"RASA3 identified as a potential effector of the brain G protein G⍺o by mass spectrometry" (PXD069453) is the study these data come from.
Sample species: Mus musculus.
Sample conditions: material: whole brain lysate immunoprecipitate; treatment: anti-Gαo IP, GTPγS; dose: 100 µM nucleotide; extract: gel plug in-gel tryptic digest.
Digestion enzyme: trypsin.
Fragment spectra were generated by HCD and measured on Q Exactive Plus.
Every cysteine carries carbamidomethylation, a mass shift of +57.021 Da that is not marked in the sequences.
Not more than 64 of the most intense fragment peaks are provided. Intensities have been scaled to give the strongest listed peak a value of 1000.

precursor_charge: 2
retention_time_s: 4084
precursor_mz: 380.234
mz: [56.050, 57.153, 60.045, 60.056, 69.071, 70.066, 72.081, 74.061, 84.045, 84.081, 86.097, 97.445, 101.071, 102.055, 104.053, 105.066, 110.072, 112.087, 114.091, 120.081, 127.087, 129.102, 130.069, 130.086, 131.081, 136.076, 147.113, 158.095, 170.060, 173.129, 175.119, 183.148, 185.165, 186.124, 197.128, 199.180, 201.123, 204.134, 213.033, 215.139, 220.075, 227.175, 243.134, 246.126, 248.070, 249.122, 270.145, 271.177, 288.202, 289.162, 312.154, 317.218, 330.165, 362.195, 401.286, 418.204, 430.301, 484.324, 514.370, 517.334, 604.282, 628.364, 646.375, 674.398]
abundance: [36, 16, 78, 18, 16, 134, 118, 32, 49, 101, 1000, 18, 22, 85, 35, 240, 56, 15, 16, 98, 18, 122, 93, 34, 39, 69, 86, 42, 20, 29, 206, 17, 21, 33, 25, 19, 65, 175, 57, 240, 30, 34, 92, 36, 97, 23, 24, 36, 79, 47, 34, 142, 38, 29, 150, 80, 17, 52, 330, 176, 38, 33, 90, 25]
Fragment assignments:
60.045,S immonium
84.045,E-H2O immonium
84.081,K-NH3 immonium
86.097,L/I immonium
102.055,E immonium
129.102,y1-H2O
130.086,y1-NH3
147.113,y1
173.129,int SL-CO
186.124,y2-H2O
199.180,int LL-CO
201.123,int SL
204.134,y2
215.139,a2
227.175,int LL
243.134,b2
312.154,b3-H2O
317.218,y3
330.165,b3
430.301,y4
517.334,y5
628.364,y6-H2O
646.375,y6
Peptide call: LESLLGK [90%]
Modifications: none; Calculated mass: 758.4538 Da; Bonds covered: 6 of 6; Precursor neutral mass: 758.453 Da; Order not fixed by the main ion series: none